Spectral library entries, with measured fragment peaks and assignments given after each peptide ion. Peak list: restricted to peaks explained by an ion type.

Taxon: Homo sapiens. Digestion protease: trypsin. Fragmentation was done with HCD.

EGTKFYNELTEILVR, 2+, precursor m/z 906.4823
(120.081) 8 [F immonium]
(136.076) 8 [Y immonium]
(175.119) 24 [y1]
(212.139) 9 [internal TK-H2O]
(230.150) 13 [internal TK]
(288.119) 7 [b3]
(387.272) 12 [y3]
(398.202) 11 [b4-H2O]
(500.354) 16 [y4]
(535.287) 8 [a5]
(545.271) 36 [b5-H2O]
(563.282) 15 [b5]
(629.397) 8 [y5]
(708.337) 7 [b6-H2O]
(730.445) 24 [y6]
(762.923) 8 [y12 2+]
(843.530) 29 [y7]
(897.472) 14 [precursor-H2O 2+]
(972.572) 25 [y8]
(1069.597) 7 [y9-NH3]
(1086.614) 55 [y9]
(1249.677) 94 [y10]
(1396.745) 100 [y11]
Confidence: almost certain